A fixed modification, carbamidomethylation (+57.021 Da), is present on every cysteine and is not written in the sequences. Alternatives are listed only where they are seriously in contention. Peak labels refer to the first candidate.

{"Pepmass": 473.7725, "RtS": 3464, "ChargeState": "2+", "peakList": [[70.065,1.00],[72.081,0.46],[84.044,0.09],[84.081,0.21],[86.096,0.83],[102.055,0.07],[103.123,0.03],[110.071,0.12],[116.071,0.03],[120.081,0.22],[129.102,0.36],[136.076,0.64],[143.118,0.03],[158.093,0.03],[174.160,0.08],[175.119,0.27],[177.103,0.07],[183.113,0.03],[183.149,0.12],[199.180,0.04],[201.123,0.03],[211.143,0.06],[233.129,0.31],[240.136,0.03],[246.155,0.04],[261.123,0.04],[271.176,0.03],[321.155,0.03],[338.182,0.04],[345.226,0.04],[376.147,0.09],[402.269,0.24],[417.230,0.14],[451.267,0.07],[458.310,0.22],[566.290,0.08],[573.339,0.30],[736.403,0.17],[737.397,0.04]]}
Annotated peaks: [(175.119, "y1 +R"), (246.155, "y2 +A"), (345.226, "y3 +V"), (458.310, "y4 +L"), (573.339, "y5 +D"), (736.403, "y6 +Y"), (417.230, "y7^2 +P"), (211.143, "b2 +LP"), (158.093, "y1-NH3"), (183.149, "a2"), (233.129, "internal PY-CO"), (261.123, "internal PY"), (70.065, "imm. P"), (72.081, "imm. V"), (86.096, "imm. L/I"), (136.076, "imm. Y")]
Candidate: LPYDLVAR - confident, 99%
Mods: none; Molecular formula: C44H71N11O12; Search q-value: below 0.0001; Measured neutral mass: 945.530 Da; Residues whose order the peaks leave open: none

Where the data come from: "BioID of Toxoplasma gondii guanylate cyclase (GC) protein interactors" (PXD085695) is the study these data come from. This sample is of Toxoplasma gondii RH origin. Sample details: strain: RH; material: tachyzoites (purified from human foreskin fibroblasts); treatment: biotin 160 µM; time: 18 h; medium: D10 medium on human foreskin fibroblasts; extract: streptavidin pull-down of biotinylated proteins, on-bead trypsin digest. Protease for the digest: trypsin. Note that the instrument was Q Exactive.